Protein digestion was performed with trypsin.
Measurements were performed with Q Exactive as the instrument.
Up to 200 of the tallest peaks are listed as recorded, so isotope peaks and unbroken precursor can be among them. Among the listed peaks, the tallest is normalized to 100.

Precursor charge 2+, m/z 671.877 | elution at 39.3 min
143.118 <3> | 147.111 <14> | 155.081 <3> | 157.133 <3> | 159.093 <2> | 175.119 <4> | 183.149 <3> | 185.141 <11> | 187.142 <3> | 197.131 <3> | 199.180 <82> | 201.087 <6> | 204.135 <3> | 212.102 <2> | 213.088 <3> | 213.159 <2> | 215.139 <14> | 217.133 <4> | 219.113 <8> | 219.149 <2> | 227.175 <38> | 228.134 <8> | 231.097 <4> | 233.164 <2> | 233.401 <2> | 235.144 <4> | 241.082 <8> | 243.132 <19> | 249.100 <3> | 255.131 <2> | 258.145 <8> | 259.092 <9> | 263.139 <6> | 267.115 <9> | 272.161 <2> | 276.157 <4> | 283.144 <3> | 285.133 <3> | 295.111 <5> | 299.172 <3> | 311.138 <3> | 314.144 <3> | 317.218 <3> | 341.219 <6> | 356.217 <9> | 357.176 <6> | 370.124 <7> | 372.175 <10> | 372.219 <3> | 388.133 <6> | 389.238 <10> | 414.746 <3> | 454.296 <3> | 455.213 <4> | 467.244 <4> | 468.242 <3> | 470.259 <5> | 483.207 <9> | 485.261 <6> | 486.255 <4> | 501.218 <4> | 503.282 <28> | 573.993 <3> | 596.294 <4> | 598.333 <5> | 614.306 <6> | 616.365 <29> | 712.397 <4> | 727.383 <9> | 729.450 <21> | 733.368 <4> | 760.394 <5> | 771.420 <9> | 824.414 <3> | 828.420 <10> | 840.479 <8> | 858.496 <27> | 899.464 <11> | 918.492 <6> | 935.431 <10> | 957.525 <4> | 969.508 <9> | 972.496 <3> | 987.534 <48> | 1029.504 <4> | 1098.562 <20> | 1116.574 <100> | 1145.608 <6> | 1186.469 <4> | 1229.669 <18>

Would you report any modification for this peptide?
Modifications to report: none.

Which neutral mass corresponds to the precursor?
1341.739 Da, the result of (m/z minus 1.00728) times 2.

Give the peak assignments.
{"147.111": "y1", "276.157": "y2", "389.238": "y3", "503.282": "y4", "616.365": "y5", "729.450": "y6", "858.496": "y7", "987.534": "y8", "1116.574": "y9", "1229.669": "y10", "227.175": "b2", "356.217": "b3", "485.261": "b4", "614.306": "b5", "727.383": "b6", "840.479": "b7", "258.145": "y2-H2O", "486.255": "y4-NH3", "1098.562": "y9-H2O", "467.244": "b4-H2O", "596.294": "b5-H2O", "199.180": "a2", "215.139": "int LE-CO", "228.134": "int LN", "231.097": "int EE-CO", "241.082": "int EE-H2O", "243.132": "int LE", "259.092": "int EE", "341.219": "int LLN", "357.176": "int NLE", "370.124": "int EEE-H2O", "372.175": "int LEE", "388.133": "int EEE", "470.259": "int ELLN", "501.218": "int LEEE"}

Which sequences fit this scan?
LLEEELLNLEK (confidence 99%)